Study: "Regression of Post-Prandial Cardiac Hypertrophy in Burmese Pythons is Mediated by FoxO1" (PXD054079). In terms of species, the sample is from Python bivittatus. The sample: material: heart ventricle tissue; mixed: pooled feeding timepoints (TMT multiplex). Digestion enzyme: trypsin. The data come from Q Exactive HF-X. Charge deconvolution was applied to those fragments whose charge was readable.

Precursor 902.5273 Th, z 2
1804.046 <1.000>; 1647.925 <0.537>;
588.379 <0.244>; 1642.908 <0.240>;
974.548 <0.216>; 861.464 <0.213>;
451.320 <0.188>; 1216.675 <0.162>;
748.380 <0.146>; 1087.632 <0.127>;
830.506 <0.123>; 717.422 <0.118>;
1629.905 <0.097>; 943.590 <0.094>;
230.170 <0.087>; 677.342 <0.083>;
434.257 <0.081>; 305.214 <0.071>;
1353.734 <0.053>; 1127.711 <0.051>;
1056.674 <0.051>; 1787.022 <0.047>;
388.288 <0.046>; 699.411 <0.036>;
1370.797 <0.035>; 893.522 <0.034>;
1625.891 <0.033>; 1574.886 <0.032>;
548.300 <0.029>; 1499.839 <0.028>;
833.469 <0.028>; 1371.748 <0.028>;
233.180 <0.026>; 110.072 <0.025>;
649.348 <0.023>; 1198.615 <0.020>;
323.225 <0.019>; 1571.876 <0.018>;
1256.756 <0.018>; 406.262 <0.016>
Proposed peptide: (tmtpro)-ENEALLLEHK(tmtpro)
Posterior probability: 0.99
Modified residues: a TMTpro tag on the N-terminus and a TMTpro tag on K10
Molecular formula: C68[13C]14H136N16[15N]4O24
Theoretical neutral mass: 1803.0387 Da
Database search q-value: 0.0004
From protein: LOW QUALITY PROTEIN: coiled-coil domain-containing protein 141 (CCDC141, A0A9F2N2T5)
Location: 284-293
Organism: Python bivittatus
Observed mass: 1803.040 Da
Stretches of unproven order: none
Assignments: y1 (451.32); y2 (588.38); y3 (717.42); y4 (830.51); y5 (943.59); y6 (1056.67); y7 (1127.71); y8 (1256.76); y9 (1370.80); b1 (434.26); b2 (548.30); b3 (677.34); b4 (748.38); b5 (861.46); b6 (974.55); b7 (1087.63); b8 (1216.68); b9 (1353.73); y3-H2O (699.41); a1 (406.26); a3 (649.35); a5 (833.47); p-H2O++ (893.52); p (1804.05); imm H (110.07); cleaved tag (305.21)